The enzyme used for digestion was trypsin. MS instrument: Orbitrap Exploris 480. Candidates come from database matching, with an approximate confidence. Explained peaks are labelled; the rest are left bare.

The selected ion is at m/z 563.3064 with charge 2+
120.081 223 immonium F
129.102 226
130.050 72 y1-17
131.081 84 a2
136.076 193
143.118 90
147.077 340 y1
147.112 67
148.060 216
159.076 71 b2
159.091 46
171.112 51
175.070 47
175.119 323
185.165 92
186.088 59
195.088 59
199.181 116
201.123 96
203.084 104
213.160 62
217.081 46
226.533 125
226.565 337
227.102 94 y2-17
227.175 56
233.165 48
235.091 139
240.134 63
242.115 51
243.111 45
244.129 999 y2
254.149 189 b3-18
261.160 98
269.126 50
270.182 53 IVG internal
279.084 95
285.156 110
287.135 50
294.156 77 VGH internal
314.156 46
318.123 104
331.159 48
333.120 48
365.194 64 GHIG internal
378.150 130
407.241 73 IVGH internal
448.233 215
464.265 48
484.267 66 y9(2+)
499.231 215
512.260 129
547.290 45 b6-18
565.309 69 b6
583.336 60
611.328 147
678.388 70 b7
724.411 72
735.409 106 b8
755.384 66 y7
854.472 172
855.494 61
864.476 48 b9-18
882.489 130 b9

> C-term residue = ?
Glutamine, i.e. Q.

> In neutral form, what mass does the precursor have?
The neutral mass is 1124.598 Da, from (m/z − 1.00728) × 2.

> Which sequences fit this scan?
GTIVGHIGFPQ
Confidence in the match: 99%